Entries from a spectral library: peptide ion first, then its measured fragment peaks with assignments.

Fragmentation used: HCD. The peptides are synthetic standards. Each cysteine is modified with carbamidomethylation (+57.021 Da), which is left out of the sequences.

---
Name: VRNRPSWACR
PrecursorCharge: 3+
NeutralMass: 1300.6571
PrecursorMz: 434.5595
mz: [110.072, 112.087, 115.087, 116.070, 120.080, 129.066, 129.102, 130.065, 130.087, 133.043, 136.076, 142.098, 147.113, 157.096, 157.108, 158.092, 159.092, 174.054, 175.119, 178.063, 185.091, 197.164, 212.102, 232.074, 233.127, 237.098, 239.150, 240.098, 240.132, 249.666, 250.164, 253.165, 254.124, 255.151, 256.177, 263.665, 270.193, 271.151, 303.676, 310.176, 318.122, 321.208, 335.150, 355.705, 365.154, 368.204, 369.235, 370.220, 382.183, 387.247, 389.161, 396.201, 399.235, 400.193, 401.536, 404.559, 406.187, 407.182, 407.231, 410.225, 414.876, 426.236, 428.886, 429.221, 440.230, 448.747, 466.731, 470.268, 481.300, 484.293, 484.767, 493.269, 495.264, 509.293, 515.239, 523.752, 544.355, 550.278, 563.271, 563.770, 564.281, 572.278, 572.785, 573.286, 580.789, 584.776, 586.775, 592.265, 593.284, 641.409, 642.822, 661.290, 665.380, 675.361, 679.298, 693.381, 694.374, 726.347, 776.350, 879.477]
ab: [222, 403, 246, 123, 119, 233, 999, 242, 250, 351, 408, 187, 227, 80, 84, 229, 800, 87, 744, 113, 76, 100, 142, 123, 160, 100, 477, 95, 106, 275, 81, 101, 243, 333, 170, 285, 75, 91, 79, 134, 280, 97, 248, 90, 79, 81, 103, 175, 279, 254, 130, 74, 87, 155, 77, 72, 902, 92, 166, 229, 107, 182, 113, 116, 74, 125, 126, 405, 203, 178, 157, 103, 95, 482, 166, 603, 77, 182, 120, 145, 145, 146, 243, 350, 112, 358, 75, 540, 772, 244, 97, 72, 280, 92, 494, 329, 161, 85, 612, 74]
annotation: [null, "imm R-NH3", null, null, "b2-NH3++", null, null, null, null, "imm C(cam)", null, null, null, "internal-PS-CO", "y1-H2O", "y1-NH3", "imm W", null, "y1", null, "internal-PS", null, null, "internal-AC", null, null, "b2-NH3", null, null, null, null, null, null, "b4-NH3++", "b2", "b4++", null, "internal-RN", "b5-NH3++", null, "y2-NH3", null, "y2", "b6++", null, "internal-NRP", null, "b3", null, null, "y3-NH3", null, null, null, "y9+++", null, "y3", null, null, null, null, null, "precursor-NH3+++", "precursor-NH3+++ isotope", "b7-NH3++", "b7++", "y7++", null, null, null, null, null, null, "b4-NH3", "y8-NH3++", "y8++", null, null, null, null, "b9++", null, null, null, null, null, null, "y4", "y9-NH3++", null, null, "y5-H2O", null, null, "y5", "b6-NH3", null, null, "y6", null]
Confidence: 0.99

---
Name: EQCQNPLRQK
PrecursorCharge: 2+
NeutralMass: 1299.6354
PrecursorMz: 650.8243
mz: [129.064, 129.101, 130.085, 133.042, 147.076, 147.112, 165.066, 167.996, 175.996, 219.275, 240.099, 240.128, 251.641, 253.232, 257.159, 258.108, 258.144, 275.171, 289.095, 294.780, 367.242, 386.105, 399.497, 400.128, 403.140, 414.247, 417.154, 418.145, 431.271, 437.184, 464.249, 513.749, 515.955, 522.274, 528.185, 534.114, 544.355, 577.299, 577.787, 586.304, 591.780, 596.758, 597.090, 597.198, 605.323, 618.280, 618.778, 620.809, 623.392, 624.387, 624.785, 625.201, 628.310, 628.813, 632.807, 633.307, 634.321, 641.294, 641.410, 641.821, 642.810, 643.219, 660.240, 737.424, 755.451, 757.123, 757.284, 764.650, 866.490, 883.521, 1008.477, 1026.479, 1043.543, 1116.179, 1136.524, 1154.537, 1155.556, 1173.562]
ab: [15, 39, 14, 21, 17, 33, 12, 13, 14, 13, 63, 10, 14, 13, 23, 47, 34, 65, 31, 13, 19, 16, 14, 61, 24, 14, 16, 14, 81, 15, 14, 24, 15, 122, 19, 12, 14, 15, 65, 122, 13, 16, 14, 18, 19, 39, 51, 27, 19, 21, 14, 15, 14, 15, 15, 104, 15, 46, 187, 999, 83, 18, 33, 24, 75, 14, 14, 18, 19, 59, 37, 91, 114, 14, 15, 45, 32, 17]
annotation: [null, "y1-H2O", "y1-NH3", "imm C(cam)", null, "y1", null, null, null, null, "b2-H2O", null, null, null, "y2-H2O", "b2", "y2-NH3", "y2", "internal-QC", null, "internal-PLR", null, null, "b3-H2O", "internal-CQN", "y3-NH3", "internal-QCQ", "b3", "y3", null, null, "b8++", null, "y8++", "b4-H2O", null, "y4", null, "y9-NH3++", "y9++", null, null, null, null, null, null, null, null, null, "y5-NH3", null, null, null, null, null, null, null, null, "y5", "precursor-H2O++", null, "b5-NH3", "b5", null, "y6", null, "b6", null, "y7-NH3", "y7", "b8-H2O", "b8", "y8", null, "b9-H2O", "b9", null, null]
Confidence: 0.99

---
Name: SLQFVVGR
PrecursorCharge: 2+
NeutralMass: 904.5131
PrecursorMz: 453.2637
mz: [120.081, 128.107, 129.103, 130.087, 131.118, 147.113, 158.093, 171.149, 173.128, 175.119, 183.149, 199.144, 201.123, 211.144, 215.114, 215.642, 217.133, 218.154, 219.150, 230.129, 231.112, 232.140, 242.150, 245.128, 247.144, 248.140, 258.124, 260.197, 276.134, 287.135, 311.172, 314.182, 329.182, 331.208, 344.200, 357.191, 358.174, 370.231, 375.202, 378.734, 379.236, 400.220, 413.255, 429.249, 430.277, 445.279, 446.280, 476.251, 480.247, 481.254, 497.272, 498.274, 546.325, 547.328, 560.321, 577.346, 611.362, 659.407, 660.412, 687.394, 688.379, 705.404, 756.460, 757.465]
ab: [161, 16, 25, 24, 13, 39, 25, 13, 999, 85, 47, 12, 205, 24, 46, 22, 34, 18, 18, 32, 48, 208, 32, 14, 41, 42, 27, 13, 42, 24, 14, 58, 92, 263, 371, 16, 56, 30, 40, 47, 196, 26, 11, 12, 373, 11, 12, 18, 10, 10, 28, 32, 60, 78, 22, 758, 11, 49, 101, 64, 214, 582, 16, 65]
annotation: ["imm F", null, null, null, null, null, "y1-NH3", "internal-VV-CO", "a2", "y1", null, "internal-VV", "b2", null, "y2-NH3", "y4++", null, null, "internal-FV-CO", null, null, "y2", "internal-LQ", null, "internal-FV", "internal-QF-CO", null, null, "internal-QF", null, "b3-H2O", "y3-NH3", "b3", "y3", null, null, null, null, "internal-QFV", null, null, null, "y4-NH3", null, "y4", null, null, "b4", null, null, null, null, null, null, "y5-NH3", "y5", null, null, null, null, "y6-NH3", "y6", null, null]
Confidence: 0.99

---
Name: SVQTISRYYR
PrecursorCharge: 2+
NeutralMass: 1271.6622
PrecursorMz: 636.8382
mz: [101.071, 112.087, 114.091, 115.087, 116.070, 129.102, 130.086, 136.076, 147.113, 158.092, 159.113, 175.119, 185.092, 187.108, 187.144, 202.118, 204.135, 212.102, 213.087, 215.139, 227.113, 228.134, 230.113, 249.061, 275.208, 299.138, 315.167, 321.156, 325.186, 329.179, 338.182, 372.694, 390.177, 398.205, 416.214, 429.236, 470.753, 479.760, 484.219, 485.346, 501.244, 504.766, 511.286, 513.773, 514.267, 517.265, 526.269, 534.784, 535.278, 543.787, 569.307, 588.285, 593.326, 597.313, 604.313, 604.818, 605.332, 614.826, 619.324, 619.813, 621.832, 627.832, 640.315, 657.351, 684.350, 701.361, 702.359, 709.343, 710.326, 727.353, 744.387, 772.431, 797.427, 802.413, 815.437, 840.435, 857.468, 895.435, 897.462, 898.478, 907.494, 912.455, 916.494, 923.483, 924.470, 930.466, 935.500, 941.484, 958.511, 1009.508, 1026.538, 1034.515, 1035.498, 1044.547, 1051.525, 1052.522, 1069.543, 1086.560, 1098.554, 1116.570]
ab: [137, 69, 28, 22, 25, 91, 22, 59, 21, 44, 999, 466, 38, 223, 26, 35, 21, 90, 38, 28, 23, 38, 82, 28, 18, 24, 122, 43, 32, 26, 69, 19, 25, 107, 94, 39, 19, 67, 38, 29, 134, 20, 33, 29, 23, 30, 147, 36, 70, 161, 34, 30, 59, 19, 21, 61, 41, 97, 31, 19, 102, 224, 74, 22, 54, 20, 54, 24, 22, 429, 53, 78, 37, 49, 28, 235, 34, 26, 36, 73, 52, 26, 45, 38, 30, 46, 51, 463, 61, 40, 84, 19, 21, 38, 48, 191, 356, 58, 86, 119]
annotation: ["imm Q", "imm R-NH3", null, null, null, null, null, "imm Y", null, "y1-NH3", "a2", "y1", null, "b2", "internal-TI-CO", "internal-QT-CO", null, "internal-QT-H2O", null, "internal-TI", null, "internal-VQ", "internal-QT", null, null, null, "b3", "y2-NH3", null, "internal-VQT", "y2", "y5++", null, "b4-H2O", "b4", "y6++", "y7-H2O++", "y7++", "y3-NH3", null, "y3", null, "b5-H2O", null, null, null, null, "y8-H2O++", "y8-NH3++", "y8++", null, null, "y9++", null, null, null, null, null, null, null, null, "precursor-H2O++", "y4-NH3", "y4", null, null, null, null, null, "y5-NH3", "y5", "b7", null, null, null, "y6-NH3", "y6", null, null, null, "a8", null, null, null, null, null, "b8", "y7-NH3", "y7", null, null, null, null, null, null, null, "y8-NH3", "y8", "b9", null]
Confidence: 0.99

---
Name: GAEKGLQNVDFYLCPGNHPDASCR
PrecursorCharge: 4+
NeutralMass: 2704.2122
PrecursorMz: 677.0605
mz: [110.071, 120.081, 129.066, 129.102, 131.118, 133.043, 136.076, 175.119, 186.124, 193.096, 214.118, 235.107, 240.134, 246.126, 249.160, 263.102, 269.124, 274.122, 277.153, 283.143, 311.139, 329.146, 342.687, 353.153, 370.831, 378.189, 386.206, 391.197, 399.709, 406.182, 422.181, 424.169, 424.229, 424.507, 426.165, 426.732, 427.178, 435.245, 437.185, 449.242, 457.204, 493.218, 498.247, 506.757, 507.217, 507.704, 528.312, 539.245, 546.732, 547.226, 555.741, 557.314, 557.784, 566.203, 566.305, 573.333, 580.287, 608.256, 618.245, 626.751, 627.243, 630.308, 635.756, 639.312, 645.318, 647.826, 653.322, 661.828, 667.349, 668.327, 668.809, 670.355, 671.013, 679.301, 683.785, 684.371, 692.298, 705.298, 707.292, 773.829, 781.385, 798.410, 842.355, 847.363, 880.454, 884.452, 885.443, 887.459, 896.365, 897.498, 898.477, 902.466, 904.878, 995.490, 1012.505, 1014.494, 1110.474, 1159.575, 1270.505, 1322.644]
ab: [32, 245, 50, 88, 31, 49, 234, 28, 66, 28, 37, 78, 34, 21, 52, 54, 20, 69, 34, 77, 63, 39, 31, 37, 26, 38, 24, 47, 127, 48, 32, 29, 25, 32, 107, 50, 25, 88, 39, 52, 26, 125, 38, 79, 59, 29, 21, 54, 32, 58, 999, 24, 24, 28, 23, 26, 39, 20, 25, 71, 190, 20, 591, 35, 23, 21, 49, 20, 29, 37, 29, 39, 21, 20, 21, 179, 488, 333, 36, 310, 79, 274, 90, 199, 22, 32, 23, 21, 37, 49, 32, 21, 299, 23, 177, 37, 251, 78, 44, 24]
annotation: ["imm H", "imm F", "b2", null, null, "imm C(cam)", "imm Y", "y1", "internal-KG", null, "internal-NV", "internal-DF-CO", null, "internal-LC-CO", "internal-YL-CO", "internal-DF", "internal-PGN", "internal-LC", "internal-YL", "internal-FY-CO", "internal-FY", "internal-NVD", "b7++", "y6++", "y10+++", null, "b4", "b8-NH3++", "b8++", "internal-PGNH", "y3", "y11+++", null, "y11+++ isotope", "internal-DFY", null, null, null, "internal-YLC", "b9++", "internal-QNVD", "y4", "b10-NH3++", "b10++", "y9++", null, null, null, "y10-H2O++", "y10-NH3++", "y10++", null, null, null, null, null, "b11++", null, null, "y11-H2O++", "y11-NH3++", null, "y11++", null, null, null, null, "b12++", null, null, null, null, null, null, "y12-NH3++", "b7", "y12++", "y6", null, "y13++", "b8-NH3", "b8", "y7", "y14++", "b9-NH3", null, null, null, "y15-NH3++", null, null, null, "y15++", null, "b10", null, "y10", "b11", "y11", "b12"]
Confidence: 0.99

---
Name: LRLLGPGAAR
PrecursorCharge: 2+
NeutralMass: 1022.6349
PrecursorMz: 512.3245
mz: [112.087, 113.071, 114.067, 115.087, 116.071, 120.081, 129.103, 130.086, 136.076, 147.113, 157.109, 158.093, 175.119, 183.149, 185.104, 186.124, 199.181, 211.144, 225.171, 226.119, 227.175, 227.707, 228.171, 229.130, 229.156, 236.139, 244.131, 246.156, 253.166, 256.111, 270.193, 283.142, 284.107, 297.155, 300.168, 338.257, 349.224, 354.233, 355.283, 366.251, 374.215, 375.751, 383.277, 389.749, 390.257, 415.203, 423.272, 425.269, 426.264, 446.255, 447.271, 447.767, 451.338, 454.238, 455.249, 455.786, 462.266, 468.361, 470.767, 471.269, 479.339, 482.800, 483.787, 489.824, 490.803, 491.317, 491.810, 494.245, 494.807, 495.799, 496.362, 503.323, 503.816, 508.364, 509.017, 509.113, 509.607, 515.569, 515.667, 528.289, 535.295, 536.355, 553.385, 609.330, 610.343, 641.373, 648.387, 707.458, 737.425, 750.495, 754.459, 764.440, 778.497, 821.539, 849.532, 866.551, 867.541, 868.533, 893.542, 894.530]
ab: [73, 35, 41, 82, 33, 39, 178, 33, 35, 58, 31, 168, 804, 22, 41, 24, 36, 75, 29, 32, 26, 33, 40, 198, 34, 29, 22, 39, 999, 104, 345, 23, 133, 26, 45, 39, 64, 68, 46, 356, 32, 82, 103, 95, 52, 68, 28, 35, 23, 22, 180, 66, 31, 51, 48, 151, 26, 55, 31, 313, 43, 54, 72, 25, 24, 144, 52, 30, 237, 24, 194, 445, 566, 22, 40, 82, 39, 80, 44, 873, 60, 30, 181, 67, 24, 499, 47, 160, 28, 120, 941, 25, 323, 289, 394, 26, 152, 50, 110, 38]
annotation: ["imm R-NH3", null, null, null, null, null, null, null, null, null, "y1-H2O", "y1-NH3", "y1", null, null, null, "internal-LL-CO", null, null, "internal-PGA", "internal-LL", null, null, "y2-NH3", null, "y5++", null, "y2", "b2-NH3", null, "b2", "internal-GPGA", null, "internal-PGAA", "y3-NH3", null, null, "b7++", "a3", "b3-NH3", "y4", null, "b3", "b8++", null, null, null, "b9++", null, null, "y9-NH3++", null, null, "y5-NH3", null, "y9++", null, null, null, "y5", "b4-NH3", null, null, null, null, null, null, null, null, null, "b4", "precursor-H2O++", "precursor-NH3++", null, null, null, null, null, null, "y6", null, "b5-NH3", "b5", null, null, "y7", null, "b7", "y8-NH3", "a8", "y8", null, "b8", "a9", "b9", null, null, null, "y9-NH3", null]
Confidence: 0.99